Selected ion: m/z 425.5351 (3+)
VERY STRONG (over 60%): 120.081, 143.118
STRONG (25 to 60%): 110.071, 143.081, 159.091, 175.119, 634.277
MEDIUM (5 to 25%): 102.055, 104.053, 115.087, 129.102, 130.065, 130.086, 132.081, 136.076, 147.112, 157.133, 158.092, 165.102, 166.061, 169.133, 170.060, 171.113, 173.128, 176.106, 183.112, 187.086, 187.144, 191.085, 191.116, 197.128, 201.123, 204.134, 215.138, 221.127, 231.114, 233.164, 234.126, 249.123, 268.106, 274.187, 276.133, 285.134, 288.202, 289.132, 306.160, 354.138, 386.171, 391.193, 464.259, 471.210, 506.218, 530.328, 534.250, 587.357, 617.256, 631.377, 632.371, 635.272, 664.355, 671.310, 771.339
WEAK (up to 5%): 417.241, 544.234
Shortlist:
1) GLWFHQDSER | 99%
Elemental formula: C57H79N17O17; Monoisotopic mass: 1273.5840 Da; Matched intensity: 52%; Bond coverage: 6 of 9; Source protein: WH1 domain-containing protein (PCOR1329_LOCUS14994, A0ABN9QX16)
Labelled peaks:
y1	175.119
y3	391.193
y4	506.218
y5	634.277
y6	771.339
y6 2+	386.171
b2	171.113
y1-NH3	158.092
y5-NH3	617.256
y8-NH3 2+	544.234
a2	143.118
int FH	285.134
int WFH	471.210
imm(E)	102.055
imm(H)	110.071
imm(F)	120.081
imm(W)	159.091

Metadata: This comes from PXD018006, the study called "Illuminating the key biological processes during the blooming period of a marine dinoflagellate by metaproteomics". This sample is of Prorocentrum donghaiense origin. Conditions of this sample: material: cells (field phytoplankton); setting: coastal sea, dinoflagellate bloom area; extract: tryptic peptides, high-pH reversed-phase fraction. Enzyme: trypsin. Data were collected with HCD fragmentation on Q Exactive HF.